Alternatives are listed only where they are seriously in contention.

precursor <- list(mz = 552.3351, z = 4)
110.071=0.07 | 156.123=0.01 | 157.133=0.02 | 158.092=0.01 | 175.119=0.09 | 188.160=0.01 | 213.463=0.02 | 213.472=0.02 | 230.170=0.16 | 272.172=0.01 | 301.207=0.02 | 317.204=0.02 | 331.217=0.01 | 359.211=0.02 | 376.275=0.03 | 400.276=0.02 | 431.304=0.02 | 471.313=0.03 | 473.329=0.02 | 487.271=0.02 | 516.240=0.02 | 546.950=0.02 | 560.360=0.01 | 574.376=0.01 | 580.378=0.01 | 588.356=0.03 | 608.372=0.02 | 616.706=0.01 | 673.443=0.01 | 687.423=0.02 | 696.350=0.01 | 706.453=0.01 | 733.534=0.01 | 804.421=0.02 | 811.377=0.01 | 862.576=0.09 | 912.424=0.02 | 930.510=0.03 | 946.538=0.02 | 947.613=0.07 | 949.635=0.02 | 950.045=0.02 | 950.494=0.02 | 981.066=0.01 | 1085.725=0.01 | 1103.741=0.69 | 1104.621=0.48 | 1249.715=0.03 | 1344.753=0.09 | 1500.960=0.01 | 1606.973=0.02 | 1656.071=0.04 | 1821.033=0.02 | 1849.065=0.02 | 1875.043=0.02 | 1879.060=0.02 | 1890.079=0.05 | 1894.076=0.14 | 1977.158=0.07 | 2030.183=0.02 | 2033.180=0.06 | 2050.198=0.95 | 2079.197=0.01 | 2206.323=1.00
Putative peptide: (tmt)-EQIK(tmt)GGTGDEK(tmt)K(tmt) - highly likely
Modifications: a TMT 6/10/11-plex tag on the N-terminus, a TMT 6/10/11-plex tag on K4, a TMT 6/10/11-plex tag on K11 and a TMT 6/10/11-plex tag on K12 | Precursor error: -1.2 ppm | Share of listed intensity explained: 30% | Bonds covered: 7 of 11 | Precursor neutral mass: 2205.311 Da
Annotated peaks:
  230.170 cleaved tag
  331.217 a(1)
  359.211 b(1)
  376.275 y(1)
  487.271 b(2)
  616.706 y(11) 3+
  733.534 y(2)
  862.576 y(3)
  1249.715 y(8)
  1344.753 b(9)
  1606.973 y(9)
  2206.323 p

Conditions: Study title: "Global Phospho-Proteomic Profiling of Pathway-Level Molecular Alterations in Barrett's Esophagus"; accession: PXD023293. The analysed material came from Homo sapiens. The digesting enzyme was trypsin. Tandem mass spectra were obtained on Q Exactive HF-X. Where isotope peaks gave a fragment's charge, it was converted to its singly charged m/z.